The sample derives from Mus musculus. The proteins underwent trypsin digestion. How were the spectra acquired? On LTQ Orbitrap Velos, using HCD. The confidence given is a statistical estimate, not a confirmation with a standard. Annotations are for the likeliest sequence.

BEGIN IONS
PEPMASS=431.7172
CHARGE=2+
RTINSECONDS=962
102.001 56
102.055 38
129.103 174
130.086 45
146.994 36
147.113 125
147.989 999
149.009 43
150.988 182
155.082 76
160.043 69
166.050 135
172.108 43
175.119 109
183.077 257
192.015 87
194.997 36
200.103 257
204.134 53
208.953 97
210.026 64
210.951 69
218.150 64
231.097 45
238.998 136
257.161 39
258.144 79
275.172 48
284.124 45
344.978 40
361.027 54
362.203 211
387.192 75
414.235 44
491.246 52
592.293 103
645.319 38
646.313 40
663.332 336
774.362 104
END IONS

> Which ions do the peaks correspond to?
immonium E 102.06 | y1-H2O 129.10 | y1-NH3 130.09 | y1 147.11 | a2 172.11 | b2-NH3 183.08 | b2 200.10 | y2-H2O 257.16 | y2-NH3 258.14 | y2 275.17 | y3 362.20 | y7-H2O++ 387.19 | y4 491.25 | y5 592.29 | y6-H2O 645.32 | y6 663.33 | y7-NH3 774.36

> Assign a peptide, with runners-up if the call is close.
AQATESQK (secure, 99%)

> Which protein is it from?
LIM domain and actin-binding protein 1 (Lima1, Q9ERG0), residues 153 to 160.

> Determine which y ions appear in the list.
y1, y2, y3, y4, y5 and y6.

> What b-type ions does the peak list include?
b2.